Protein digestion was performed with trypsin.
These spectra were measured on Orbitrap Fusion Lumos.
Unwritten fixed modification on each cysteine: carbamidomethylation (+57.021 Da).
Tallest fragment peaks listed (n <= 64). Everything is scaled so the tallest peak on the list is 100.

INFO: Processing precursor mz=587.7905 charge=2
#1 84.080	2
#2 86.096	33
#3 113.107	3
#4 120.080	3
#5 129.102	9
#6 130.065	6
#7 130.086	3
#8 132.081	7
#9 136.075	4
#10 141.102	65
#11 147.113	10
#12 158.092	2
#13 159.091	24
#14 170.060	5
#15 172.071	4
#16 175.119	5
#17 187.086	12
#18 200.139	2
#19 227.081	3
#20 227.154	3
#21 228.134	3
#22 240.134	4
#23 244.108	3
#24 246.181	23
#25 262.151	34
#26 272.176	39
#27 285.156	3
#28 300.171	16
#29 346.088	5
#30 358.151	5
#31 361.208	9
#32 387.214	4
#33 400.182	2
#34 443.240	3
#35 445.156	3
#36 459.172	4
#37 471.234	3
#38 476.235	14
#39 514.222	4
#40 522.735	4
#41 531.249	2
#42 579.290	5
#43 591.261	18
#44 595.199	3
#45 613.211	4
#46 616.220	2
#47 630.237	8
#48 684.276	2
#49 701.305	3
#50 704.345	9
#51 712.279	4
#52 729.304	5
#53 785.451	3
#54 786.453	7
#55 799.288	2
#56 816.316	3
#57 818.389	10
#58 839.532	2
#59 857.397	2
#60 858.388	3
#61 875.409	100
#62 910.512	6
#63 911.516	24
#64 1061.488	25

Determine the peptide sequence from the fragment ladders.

The precursor, m/z 587.7905 with charge state 2+, has neutral mass 1173.566 Da.

y ladder (C-terminus first), start = water + proton (19.018):
y1 147.113: +128.095 = K
y2 246.181: +99.068 = V
y3 361.208: +115.027 = D
y4 476.235: +115.027 = D
y5 591.261: +115.026 = D
y6 704.345: +113.084 = L/I
y7 818.389: +114.044 = N
y8 875.409: +57.020 = G
y9 1061.488: +186.079 = W
Mass difference, last y ion to MH+: 113.09 = L/I

b series, reading in from the N-terminus, initial value a proton (1.007):
b2 300.171: +299.164 = tentatively L/I + W, order unknown
b4 471.234: +171.063 = tentatively G + N, order unknown

The peptide comes out as IWGNIDDDVK, calculated mass 1173.567 Da. These steps cannot tell L from I.

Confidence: confident
Ion assignments:
84.080  K-NH3 immonium
86.096  L/I immonium
129.102  y1-H2O
130.086  y1-NH3
147.113  y1
159.091  W immonium
172.071  int(GN)
200.139  int(NI-CO)
228.134  int(NI)
244.108  int(WG)
246.181  y2
272.176  a2
285.156  int(GNI)
300.171  b2
346.088  int(DDD)
358.151  int(WGN)
361.208  y3
400.182  int(GNID)
443.240  a4
445.156  int(DDDV)
459.172  int(IDDD)
471.234  b4
476.235  y4
522.735  y9-NH3²⁺
531.249  y9²⁺
591.261  y5
704.345  y6
818.389  y7
857.397  y8-H2O
858.388  y8-NH3
875.409  y8
1061.488  y9